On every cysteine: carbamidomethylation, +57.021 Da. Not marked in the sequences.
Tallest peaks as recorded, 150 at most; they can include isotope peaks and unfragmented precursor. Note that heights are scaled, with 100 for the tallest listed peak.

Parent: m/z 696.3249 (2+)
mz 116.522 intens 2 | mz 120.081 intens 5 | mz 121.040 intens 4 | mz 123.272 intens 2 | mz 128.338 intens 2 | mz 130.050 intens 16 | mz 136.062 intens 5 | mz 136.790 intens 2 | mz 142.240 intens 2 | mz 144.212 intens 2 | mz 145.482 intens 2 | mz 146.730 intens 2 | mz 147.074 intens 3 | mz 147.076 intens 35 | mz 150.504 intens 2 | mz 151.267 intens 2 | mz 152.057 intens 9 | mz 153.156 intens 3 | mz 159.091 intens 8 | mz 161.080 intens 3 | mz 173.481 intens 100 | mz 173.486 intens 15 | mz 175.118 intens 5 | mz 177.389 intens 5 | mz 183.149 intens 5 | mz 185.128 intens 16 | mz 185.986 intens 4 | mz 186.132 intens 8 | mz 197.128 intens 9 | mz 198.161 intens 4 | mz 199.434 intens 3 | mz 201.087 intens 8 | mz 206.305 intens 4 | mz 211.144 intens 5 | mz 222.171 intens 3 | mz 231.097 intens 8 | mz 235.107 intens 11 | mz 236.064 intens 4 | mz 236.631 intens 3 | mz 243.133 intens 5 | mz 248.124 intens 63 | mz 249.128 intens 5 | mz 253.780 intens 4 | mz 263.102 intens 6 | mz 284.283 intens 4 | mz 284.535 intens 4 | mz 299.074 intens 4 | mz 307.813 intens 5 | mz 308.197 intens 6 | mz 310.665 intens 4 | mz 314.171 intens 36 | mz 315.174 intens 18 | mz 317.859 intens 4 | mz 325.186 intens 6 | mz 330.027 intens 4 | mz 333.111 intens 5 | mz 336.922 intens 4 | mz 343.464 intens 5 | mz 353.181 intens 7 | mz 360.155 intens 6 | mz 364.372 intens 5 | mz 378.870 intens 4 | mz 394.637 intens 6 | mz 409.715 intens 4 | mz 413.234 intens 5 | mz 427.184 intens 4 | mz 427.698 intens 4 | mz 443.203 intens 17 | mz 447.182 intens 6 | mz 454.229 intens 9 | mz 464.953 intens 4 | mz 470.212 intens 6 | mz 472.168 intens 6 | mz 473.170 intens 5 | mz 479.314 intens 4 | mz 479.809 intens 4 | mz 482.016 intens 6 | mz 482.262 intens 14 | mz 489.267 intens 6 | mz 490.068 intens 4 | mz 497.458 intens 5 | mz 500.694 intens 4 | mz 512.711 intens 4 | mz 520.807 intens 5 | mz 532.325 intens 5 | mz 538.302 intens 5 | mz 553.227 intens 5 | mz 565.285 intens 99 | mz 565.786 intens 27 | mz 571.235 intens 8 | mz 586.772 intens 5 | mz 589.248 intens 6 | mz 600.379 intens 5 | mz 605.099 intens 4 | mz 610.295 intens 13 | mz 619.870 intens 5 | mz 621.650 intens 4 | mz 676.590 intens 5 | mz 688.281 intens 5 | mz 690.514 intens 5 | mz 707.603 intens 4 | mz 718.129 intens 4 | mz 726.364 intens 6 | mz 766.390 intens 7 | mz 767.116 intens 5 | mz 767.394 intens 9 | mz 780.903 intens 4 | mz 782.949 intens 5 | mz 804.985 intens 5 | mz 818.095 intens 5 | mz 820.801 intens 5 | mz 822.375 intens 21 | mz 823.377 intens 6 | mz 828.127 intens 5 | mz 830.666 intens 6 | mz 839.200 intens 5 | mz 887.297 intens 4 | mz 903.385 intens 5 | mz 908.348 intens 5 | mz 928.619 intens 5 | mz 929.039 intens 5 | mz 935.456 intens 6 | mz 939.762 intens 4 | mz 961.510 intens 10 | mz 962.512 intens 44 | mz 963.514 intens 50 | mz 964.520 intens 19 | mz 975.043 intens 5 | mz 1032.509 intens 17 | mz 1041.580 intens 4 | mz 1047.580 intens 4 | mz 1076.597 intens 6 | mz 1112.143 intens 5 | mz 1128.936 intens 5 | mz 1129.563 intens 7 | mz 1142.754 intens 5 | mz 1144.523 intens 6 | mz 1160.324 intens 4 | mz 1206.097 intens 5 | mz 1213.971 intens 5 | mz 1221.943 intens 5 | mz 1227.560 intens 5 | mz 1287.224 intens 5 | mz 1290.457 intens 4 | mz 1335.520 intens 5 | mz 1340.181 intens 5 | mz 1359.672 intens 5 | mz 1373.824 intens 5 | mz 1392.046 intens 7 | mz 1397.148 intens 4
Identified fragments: 130.050 = y1-NH3; 147.076 = y1; 159.091 = immonium W; 231.097 = y2-NH3; 248.124 = y2; 249.128 = y2 isotope; 472.168 = b5-H2O; 489.267 = y4; 571.235 = b6-H2O; 589.248 = b6; 903.385 = b8; 1144.523 = b10; 1227.560 = b11-H2O
Suggested sequence: ESTDGVWQQITQ
Estimated confidence: fairly confident
Molecular formula: C59H90N16O23; Bond coverage: 4 of 11; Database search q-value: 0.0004; Protein match: Uncharacterized protein (CHLRE_17g715750v5, A8JD99); Precursor neutral mass: 1390.635 Da; Order taken from the database: E1-V6, W7-Q8, Q9-I10

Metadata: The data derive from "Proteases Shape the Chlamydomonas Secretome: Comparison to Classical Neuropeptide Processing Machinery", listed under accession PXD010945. The sample was obtained from Chlamydomonas reinhardtii. Sample details: material: soluble secretome of mating gametes; extract: SDS-PAGE gel slice, tryptic digest. The peptides result from digestion with trypsin. The measurements used Orbitrap Fusion as the mass spectrometer and HCD for fragmentation.